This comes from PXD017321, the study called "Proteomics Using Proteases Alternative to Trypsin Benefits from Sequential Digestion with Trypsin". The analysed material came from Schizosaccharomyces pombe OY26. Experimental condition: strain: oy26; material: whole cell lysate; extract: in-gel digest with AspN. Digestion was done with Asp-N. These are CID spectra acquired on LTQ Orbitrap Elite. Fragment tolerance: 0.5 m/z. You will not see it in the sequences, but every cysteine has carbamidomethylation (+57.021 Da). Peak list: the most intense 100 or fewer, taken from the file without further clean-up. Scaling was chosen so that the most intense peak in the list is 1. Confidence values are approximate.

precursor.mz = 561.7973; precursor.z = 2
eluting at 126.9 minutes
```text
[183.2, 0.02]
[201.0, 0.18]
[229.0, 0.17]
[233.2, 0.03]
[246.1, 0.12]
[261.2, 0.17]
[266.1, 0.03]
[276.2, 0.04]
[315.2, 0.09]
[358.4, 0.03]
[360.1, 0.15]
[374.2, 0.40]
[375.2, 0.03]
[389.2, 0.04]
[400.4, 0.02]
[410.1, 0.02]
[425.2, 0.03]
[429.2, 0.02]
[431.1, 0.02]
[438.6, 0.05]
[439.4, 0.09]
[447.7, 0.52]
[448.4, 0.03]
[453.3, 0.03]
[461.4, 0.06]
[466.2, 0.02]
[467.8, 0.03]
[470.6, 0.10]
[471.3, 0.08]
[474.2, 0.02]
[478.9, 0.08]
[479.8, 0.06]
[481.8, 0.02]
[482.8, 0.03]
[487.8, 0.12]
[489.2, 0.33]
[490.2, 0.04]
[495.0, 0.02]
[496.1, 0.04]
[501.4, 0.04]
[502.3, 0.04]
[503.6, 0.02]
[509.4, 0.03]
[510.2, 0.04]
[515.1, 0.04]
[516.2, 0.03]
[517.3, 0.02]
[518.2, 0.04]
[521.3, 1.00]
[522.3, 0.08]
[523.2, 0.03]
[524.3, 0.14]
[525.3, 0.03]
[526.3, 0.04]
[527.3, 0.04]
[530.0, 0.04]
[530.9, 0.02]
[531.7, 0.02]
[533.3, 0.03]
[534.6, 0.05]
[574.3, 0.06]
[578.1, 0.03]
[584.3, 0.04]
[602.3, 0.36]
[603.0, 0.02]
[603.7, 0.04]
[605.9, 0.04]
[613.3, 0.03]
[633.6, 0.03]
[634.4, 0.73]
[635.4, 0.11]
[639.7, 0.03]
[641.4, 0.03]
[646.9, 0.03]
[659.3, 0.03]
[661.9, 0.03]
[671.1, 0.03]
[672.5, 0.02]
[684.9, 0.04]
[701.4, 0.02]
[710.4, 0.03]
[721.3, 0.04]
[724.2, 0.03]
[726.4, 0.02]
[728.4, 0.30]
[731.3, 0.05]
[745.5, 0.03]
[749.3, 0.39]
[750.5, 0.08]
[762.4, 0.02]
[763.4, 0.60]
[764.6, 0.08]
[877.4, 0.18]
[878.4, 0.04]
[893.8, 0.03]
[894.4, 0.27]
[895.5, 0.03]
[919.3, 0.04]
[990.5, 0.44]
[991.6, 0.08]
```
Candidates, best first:
#1 DLMELFKIGG [99%]
Chemical formula: C51H83N11O15S; Monoisotopic mass: 1121.5791 Da; Precursor error: +0.9 ppm; Explained intensity: 69%; Bonds covered: 8 of 9; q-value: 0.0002; Protein match: Major serine/threonine-protein phosphatase PP2A-2 catalytic subunit (ppa2, P23636); Residues: 77-86; Residues whose order the peaks leave open: D1-L2
Identified fragments: a2 201.0, b2 229.0, y3 246.1, y5++ 261.2, b3 360.1, y4 374.2, y4 isotope 375.2, y8++ 447.7, b4 489.2, b4 isotope 490.2, y5 521.3, y5 isotope 522.3, b9++ 524.3, b5-H2O 584.3, b5 602.3, y6 634.4, y6 isotope 635.4, b6-H2O 731.3, y7-H2O 745.5, b6 749.3, y7 763.4, y7 isotope 764.6, b7 877.4, b7 isotope 878.4, y8 894.4, y8 isotope 895.5, b8 990.5, b8 isotope 991.6